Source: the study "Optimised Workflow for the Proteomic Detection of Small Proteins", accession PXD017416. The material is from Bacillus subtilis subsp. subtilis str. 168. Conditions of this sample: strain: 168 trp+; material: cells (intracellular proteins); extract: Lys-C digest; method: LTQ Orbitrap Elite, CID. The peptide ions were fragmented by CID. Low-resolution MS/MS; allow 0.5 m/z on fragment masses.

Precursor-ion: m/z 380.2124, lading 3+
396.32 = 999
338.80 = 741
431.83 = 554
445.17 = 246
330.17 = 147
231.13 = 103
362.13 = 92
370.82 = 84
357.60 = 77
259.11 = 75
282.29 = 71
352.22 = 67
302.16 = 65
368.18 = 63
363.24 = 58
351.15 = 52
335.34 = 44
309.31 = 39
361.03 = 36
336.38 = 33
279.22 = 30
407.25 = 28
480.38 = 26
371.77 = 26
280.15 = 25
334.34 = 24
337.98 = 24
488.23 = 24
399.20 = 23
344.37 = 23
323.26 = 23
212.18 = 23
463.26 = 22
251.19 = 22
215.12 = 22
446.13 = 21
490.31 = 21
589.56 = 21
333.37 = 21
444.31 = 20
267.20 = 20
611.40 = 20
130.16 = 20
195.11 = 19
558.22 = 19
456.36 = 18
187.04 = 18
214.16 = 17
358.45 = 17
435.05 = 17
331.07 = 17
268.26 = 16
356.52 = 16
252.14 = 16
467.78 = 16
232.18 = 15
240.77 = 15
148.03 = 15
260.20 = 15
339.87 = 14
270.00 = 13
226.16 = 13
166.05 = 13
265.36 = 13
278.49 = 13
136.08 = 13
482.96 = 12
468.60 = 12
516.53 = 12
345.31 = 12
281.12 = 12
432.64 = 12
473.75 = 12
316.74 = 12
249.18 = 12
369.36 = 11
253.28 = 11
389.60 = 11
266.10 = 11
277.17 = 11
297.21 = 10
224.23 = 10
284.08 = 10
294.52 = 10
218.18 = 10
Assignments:
m/z 407.25: y3 +FIK
m/z 338.80: y5(2+) +LR
m/z 396.32: y6(2+) +D
m/z 431.83: y7(2+) +A
m/z 463.26: b4
m/z 445.17: b4-H2O
m/z 446.13: b4-H2O isotope
Top candidate: EFADLRFIK
How sure: confident
Modifications: none
Molecular formula: C54H83N13O14
Cleavages seen: 4 of 8
Protein: Proline--tRNA ligase (proS, O31755)
Position in protein: 380-388
Measured neutral mass: 1137.615 Da
Residues the ladder does not order: E1-F2, L5-R6, F7-K9